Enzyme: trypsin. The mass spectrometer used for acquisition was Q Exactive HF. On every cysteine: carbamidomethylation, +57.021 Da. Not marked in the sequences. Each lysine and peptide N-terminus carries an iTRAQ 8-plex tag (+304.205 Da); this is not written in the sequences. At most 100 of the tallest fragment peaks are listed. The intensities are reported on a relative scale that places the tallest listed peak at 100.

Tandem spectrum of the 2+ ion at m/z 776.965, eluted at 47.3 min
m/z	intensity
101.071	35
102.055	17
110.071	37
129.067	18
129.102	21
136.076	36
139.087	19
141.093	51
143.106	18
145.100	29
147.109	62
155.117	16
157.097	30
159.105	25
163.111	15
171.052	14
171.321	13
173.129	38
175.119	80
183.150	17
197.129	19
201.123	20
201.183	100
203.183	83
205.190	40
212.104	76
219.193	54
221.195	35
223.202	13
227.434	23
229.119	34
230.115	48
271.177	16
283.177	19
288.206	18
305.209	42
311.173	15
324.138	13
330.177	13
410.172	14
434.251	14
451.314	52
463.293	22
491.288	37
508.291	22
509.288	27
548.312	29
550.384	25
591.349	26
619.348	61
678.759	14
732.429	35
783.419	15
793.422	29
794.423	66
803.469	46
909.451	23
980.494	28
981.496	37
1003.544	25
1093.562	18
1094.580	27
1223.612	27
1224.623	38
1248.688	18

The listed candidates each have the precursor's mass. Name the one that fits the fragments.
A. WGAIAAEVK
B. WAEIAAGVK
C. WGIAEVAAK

Choice A (WGAIAAEVK).

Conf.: high
Ions assigned: 102.06 -> imm E | 305.21 -> whole tag | 451.31 -> y1 | 463.29 -> a1 | 491.29 -> b1 | 548.31 -> b2 | 550.38 -> y2 | 591.35 -> a3 | 619.35 -> b3 | 732.43 -> b4 | 803.47 -> b5 | 1003.54 -> b7